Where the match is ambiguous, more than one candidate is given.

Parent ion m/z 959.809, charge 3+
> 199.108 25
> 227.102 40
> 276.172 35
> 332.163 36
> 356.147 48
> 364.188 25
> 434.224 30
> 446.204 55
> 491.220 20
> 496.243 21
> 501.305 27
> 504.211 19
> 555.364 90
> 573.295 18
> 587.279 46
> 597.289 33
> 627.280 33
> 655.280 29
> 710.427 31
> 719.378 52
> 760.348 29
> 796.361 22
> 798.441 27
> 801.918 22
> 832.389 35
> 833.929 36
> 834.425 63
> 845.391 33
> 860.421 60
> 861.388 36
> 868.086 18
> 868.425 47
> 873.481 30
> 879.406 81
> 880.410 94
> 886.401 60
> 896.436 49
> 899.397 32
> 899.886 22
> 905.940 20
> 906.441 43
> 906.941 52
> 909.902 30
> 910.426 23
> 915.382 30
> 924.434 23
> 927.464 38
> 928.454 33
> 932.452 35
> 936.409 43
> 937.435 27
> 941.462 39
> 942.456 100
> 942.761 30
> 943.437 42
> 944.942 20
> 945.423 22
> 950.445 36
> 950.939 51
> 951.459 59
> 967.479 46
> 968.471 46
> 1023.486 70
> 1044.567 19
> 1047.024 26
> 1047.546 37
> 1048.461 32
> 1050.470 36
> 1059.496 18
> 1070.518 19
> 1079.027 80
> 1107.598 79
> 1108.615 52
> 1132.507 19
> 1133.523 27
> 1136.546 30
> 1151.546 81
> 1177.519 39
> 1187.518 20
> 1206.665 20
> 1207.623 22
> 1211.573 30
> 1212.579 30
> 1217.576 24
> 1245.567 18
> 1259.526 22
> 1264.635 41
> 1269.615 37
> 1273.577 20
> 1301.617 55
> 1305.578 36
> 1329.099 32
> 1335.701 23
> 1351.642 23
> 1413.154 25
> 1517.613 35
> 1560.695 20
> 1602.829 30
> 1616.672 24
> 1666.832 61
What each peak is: b2 = 276.172, b10-H2O++ = 597.289, y6 = 710.427, y14-CH4SO++ = 801.918, y14++ = 833.929, y14++ iso1 = 834.425, y22+++ = 868.086, y22+++ iso1 = 868.425, y7 = 873.481, b16-H2O++ = 950.445, b16-NH3++ = 950.939, y18-CH4SO++ = 1047.024, y18-NH3++ = 1070.518, y18++ = 1079.027, y9 = 1107.598, y10 = 1206.665, b10 = 1211.573, b10 iso1 = 1212.579, y20++ = 1217.576, b21++ = 1245.567, y22-CH4SO++ = 1269.615, y22++ = 1301.617, y11 = 1335.701, y14-CH4SO = 1602.829, y14 = 1666.832
Proposed peptide: FKPAYNPYTEPSM[Oxidation]EVFSYHQGLKK, high, 90%
Monoisotopic mass: 2876.3844 Da; Explained intensity: 25%; Cleavages seen: 10 of 23; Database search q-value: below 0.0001; Taxon: Homo sapiens; Residues the ladder does not order: F1-K2, P3-A4, Y5-N6, P7-E10, P11-M13, F16-S17, H19-G21, L22-K24

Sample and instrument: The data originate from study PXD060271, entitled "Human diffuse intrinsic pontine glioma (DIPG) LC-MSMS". Organism(s): Homo sapiens. Digest: trypsin. Acquisition details: instrument Q Exactive HF, fragmentation HCD.